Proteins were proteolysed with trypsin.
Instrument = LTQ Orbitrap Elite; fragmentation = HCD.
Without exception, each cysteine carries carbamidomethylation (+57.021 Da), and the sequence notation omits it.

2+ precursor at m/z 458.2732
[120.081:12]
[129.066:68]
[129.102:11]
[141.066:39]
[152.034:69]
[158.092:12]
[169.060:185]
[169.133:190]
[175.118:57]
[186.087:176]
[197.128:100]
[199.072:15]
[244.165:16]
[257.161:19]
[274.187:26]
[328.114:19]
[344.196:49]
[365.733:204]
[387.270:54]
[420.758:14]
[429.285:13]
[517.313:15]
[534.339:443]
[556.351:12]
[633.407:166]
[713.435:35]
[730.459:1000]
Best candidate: GQPVFIVR (confidence 99%)
Mods: none
Chemical formula: C43H70N12O10
Monoisotopic mass: 914.5338 Da
Precursor mass error: -2.1 ppm
Intensity explained: 91%
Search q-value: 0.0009
Observed mass: 914.532 Da
What each peak is:
[120.081:12] = Imm-F
[129.066:68] = unassigned
[129.102:11] = unassigned
[141.066:39] = unassigned
[152.034:69] = unassigned
[158.092:12] = a2
[169.060:185] = b2-NH3
[169.133:190] = internal-PV-CO
[175.118:57] = y1
[186.087:176] = b2
[197.128:100] = internal-PV
[199.072:15] = unassigned
[244.165:16] = unassigned
[257.161:19] = y2-NH3
[274.187:26] = y2
[328.114:19] = unassigned
[344.196:49] = internal-PVF
[365.733:204] = y6++
[387.270:54] = y3
[420.758:14] = unassigned
[429.285:13] = unassigned
[517.313:15] = y4-NH3
[534.339:443] = y4
[556.351:12] = internal-PVFIV
[633.407:166] = y5
[713.435:35] = y6-NH3
[730.459:1000] = y6